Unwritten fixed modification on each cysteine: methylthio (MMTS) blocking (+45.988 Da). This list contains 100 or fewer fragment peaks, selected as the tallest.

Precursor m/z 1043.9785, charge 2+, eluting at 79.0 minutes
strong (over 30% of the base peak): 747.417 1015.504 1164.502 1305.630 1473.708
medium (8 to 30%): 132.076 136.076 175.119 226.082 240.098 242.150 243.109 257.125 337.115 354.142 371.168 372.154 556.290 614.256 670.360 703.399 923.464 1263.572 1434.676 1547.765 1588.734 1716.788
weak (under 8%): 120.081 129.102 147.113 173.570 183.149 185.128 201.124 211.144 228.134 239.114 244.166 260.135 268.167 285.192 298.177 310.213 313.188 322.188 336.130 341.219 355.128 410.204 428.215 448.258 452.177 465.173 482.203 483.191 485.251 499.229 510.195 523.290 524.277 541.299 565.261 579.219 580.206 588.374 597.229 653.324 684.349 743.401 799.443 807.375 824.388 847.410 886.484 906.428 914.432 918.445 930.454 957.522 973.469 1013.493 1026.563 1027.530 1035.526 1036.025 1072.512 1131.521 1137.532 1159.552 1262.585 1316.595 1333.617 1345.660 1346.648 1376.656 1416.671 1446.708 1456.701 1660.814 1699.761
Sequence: NQQQDPLVCPAYQAYFR
P(correct): 99%
Modifications: only the fixed ones
Chemical formula: C92H135N25O27S2
Monoisotopic mass: 2085.9401 Da
Share of listed intensity explained: 53%
Fragment annotation: 1473.708 -> y12; 1164.502 -> y9; 1015.504 -> y8; 1263.572 -> y10; 243.109 -> b2; 1588.734 -> y13; 354.142 -> b3-NH3; 371.168 -> b3; 175.119 -> y1; 372.154 -> int. QQD; 556.290 -> y4; 226.082 -> b2-NH3; 614.256 -> b5; 923.464 -> b8; 136.076 -> Imm-Y; 1716.788 -> y14; 257.125 -> int. QQ; 684.349 -> y5; 597.229 -> b5-NH3; 120.081 -> Imm-F; 211.144 -> int. PL; 1376.656 -> y11; 824.388 -> b7; 482.203 -> b4-NH3; 499.229 -> b4; 847.410 -> y6; 918.445 -> y7; 322.188 -> y2; 183.149 -> int. PL-CO; 906.428 -> b8-NH3; 485.251 -> y3; 1699.761 -> y14-NH3; 310.213 -> int. PLV; 807.375 -> b7-NH3

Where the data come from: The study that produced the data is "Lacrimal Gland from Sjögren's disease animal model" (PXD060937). Source species: Mus musculus. Sample conditions: material: lacrimal gland; strain: NOR/LtJ (NOD-derived); health: Sjögren's disease model (dry eye); time: 38 weeks of age; extract: urea lysate, S-Trap tryptic digest. The proteins underwent trypsin digestion. MS instrument: Orbitrap Fusion ETD | fragmentation: HCD.